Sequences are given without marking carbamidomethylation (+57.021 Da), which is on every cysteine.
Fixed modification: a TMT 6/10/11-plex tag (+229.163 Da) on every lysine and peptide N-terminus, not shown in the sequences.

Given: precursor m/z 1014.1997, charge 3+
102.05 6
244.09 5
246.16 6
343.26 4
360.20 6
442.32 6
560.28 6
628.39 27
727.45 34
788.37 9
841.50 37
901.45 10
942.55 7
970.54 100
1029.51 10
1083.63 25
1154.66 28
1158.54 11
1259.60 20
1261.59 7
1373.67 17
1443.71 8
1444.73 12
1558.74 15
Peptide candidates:
* LVGEVNEIAQSIDALTEQLNNAENAR (confidence 0.99)
Mods: only the fixed ones
Formula: C125[13C]4H215N36[15N]O47
Mass error: +3.2 ppm
Cleavages seen: 18 of 25
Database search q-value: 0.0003
Source protein: Tektin (MGAL_10B089700, A0A8B6FPY5)
Location: 379-404
Taxon: Mytilus galloprovincialis
Ions assigned: 246.16 = y2 | 360.20 = y3 | 560.28 = y5 | 788.37 = y7 | 901.45 = y8 | 1029.51 = y9 | 1158.54 = y10 | 1259.60 = y11 | 1443.71 = y13 | 1558.74 = y14 | 343.26 = b1 | 442.32 = b2 | 628.39 = b4 | 727.45 = b5 | 841.50 = b6 | 970.54 = b7 | 1083.63 = b8 | 1154.66 = b9 | 942.55 = a7 | 244.09 = int(NE) | 102.05 = immonium E

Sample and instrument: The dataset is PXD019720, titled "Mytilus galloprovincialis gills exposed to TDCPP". Sample species: Mytilus galloprovincialis. Mediterranean mussels were exposed for 7 and 28 days to seawater (control), an acetone solvent control, or 10 µg/L of the flame retardant TDCPP, and their gill proteomes were compared. Gill protein pools from the six treatments were labelled with TMT 6-plex, with one pool per treatment in each of three multiplexed experiments. Each experiment was split into eight high-pH reversed-phase fractions. Conditions of this sample: run type: fraction series; material: gills; mixed conditions: control, solvent control (acetone) and TDCPP 10 µg/L at 7 and 28 days; extract: high pH reversed-phase peptide fraction; fraction: fraction 4. Digestion of the proteins employed trypsin. The data come from LTQ Orbitrap Elite.